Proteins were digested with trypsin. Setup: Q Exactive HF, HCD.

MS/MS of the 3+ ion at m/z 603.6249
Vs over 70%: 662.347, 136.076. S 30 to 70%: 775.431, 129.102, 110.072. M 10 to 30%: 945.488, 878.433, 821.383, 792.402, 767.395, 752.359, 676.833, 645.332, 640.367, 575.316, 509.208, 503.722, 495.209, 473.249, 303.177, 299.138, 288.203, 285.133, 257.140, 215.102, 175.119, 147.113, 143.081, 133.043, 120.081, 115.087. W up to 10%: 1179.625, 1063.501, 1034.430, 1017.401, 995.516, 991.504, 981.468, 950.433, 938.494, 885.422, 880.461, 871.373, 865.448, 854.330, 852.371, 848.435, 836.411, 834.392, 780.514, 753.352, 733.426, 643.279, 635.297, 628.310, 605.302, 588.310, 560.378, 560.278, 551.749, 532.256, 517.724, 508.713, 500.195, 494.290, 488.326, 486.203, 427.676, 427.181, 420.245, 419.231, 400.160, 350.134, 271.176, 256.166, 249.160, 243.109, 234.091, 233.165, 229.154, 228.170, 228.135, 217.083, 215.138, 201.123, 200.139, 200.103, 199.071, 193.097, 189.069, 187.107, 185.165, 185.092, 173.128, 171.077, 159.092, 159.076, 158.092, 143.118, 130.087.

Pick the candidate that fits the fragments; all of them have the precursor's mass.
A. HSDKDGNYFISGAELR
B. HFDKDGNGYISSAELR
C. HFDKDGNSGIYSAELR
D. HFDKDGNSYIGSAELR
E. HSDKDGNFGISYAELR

B, peptide HFDKDGNGYISSAELR. Count the b and y ions that match: 3 for A, 14 for B, 8 for C, 8 for D and 3 for E.

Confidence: 0.99
Annotation: 110.072 (immonium H) | 120.081 (immonium F) | 136.076 (immonium Y) | 158.092 (y_1-NH3) | 159.076 (SA internal) | 173.128 (IS-CO internal) | 175.119 (y_1) | 201.123 (IS internal) | 257.140 (a_2) | 271.176 (y_2-NH3) | 285.133 (b_2) | 288.203 (y_2) | 400.160 (b_3) | 427.181 (b_8-H2O++) | 427.676 (b_8-NH3++) | 508.713 (b_9-H2O++) | 509.208 (b_9-NH3++) | 517.724 (b_9++) | 575.316 (y_5) | 643.279 (b_5) | 662.347 (y_6) | 775.431 (y_7) | 836.411 (y_15++) | 854.330 (b_8-NH3) | 871.373 (b_8) | 938.494 (y_8) | 995.516 (y_9) | 1017.401 (b_9-NH3) | 1034.430 (b_9)